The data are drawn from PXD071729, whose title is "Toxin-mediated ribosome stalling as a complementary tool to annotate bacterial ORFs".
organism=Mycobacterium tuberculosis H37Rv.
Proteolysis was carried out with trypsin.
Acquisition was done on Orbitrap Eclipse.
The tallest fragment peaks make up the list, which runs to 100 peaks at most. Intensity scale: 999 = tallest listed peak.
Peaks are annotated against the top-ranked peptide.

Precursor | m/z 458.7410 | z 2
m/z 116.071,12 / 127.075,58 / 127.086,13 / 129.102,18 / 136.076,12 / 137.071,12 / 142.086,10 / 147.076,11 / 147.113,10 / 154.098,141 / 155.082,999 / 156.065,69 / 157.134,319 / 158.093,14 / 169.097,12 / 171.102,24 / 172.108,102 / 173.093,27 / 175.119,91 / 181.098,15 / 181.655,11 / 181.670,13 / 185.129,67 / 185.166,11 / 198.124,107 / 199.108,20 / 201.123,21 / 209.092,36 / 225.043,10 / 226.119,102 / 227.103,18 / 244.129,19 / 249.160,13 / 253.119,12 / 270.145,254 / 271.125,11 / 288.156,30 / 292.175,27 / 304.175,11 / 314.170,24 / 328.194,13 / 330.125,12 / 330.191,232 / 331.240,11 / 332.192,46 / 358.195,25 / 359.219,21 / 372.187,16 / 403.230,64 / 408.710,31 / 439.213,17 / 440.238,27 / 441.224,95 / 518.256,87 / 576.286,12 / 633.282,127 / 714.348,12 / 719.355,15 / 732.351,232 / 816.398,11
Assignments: {"a2": 157.134, "y6": 732.351, "y5": 633.282, "y1": 175.119, "y4": 518.256, "b2": 185.129, "y3": 403.230, "y1-17": 158.093, "y6-18": 714.348}
Candidate peptides:
  AIVDDIDR, high
Modified residues: none
Molecular formula: C38H65N11O15
Precursor mass error: +1.4 ppm
Backbone bonds with an ion: 5 of 7
Source protein: Conserved protein (Rv2183c, O53517)
Residues whose order the peaks leave open: A1-I2, I6-D7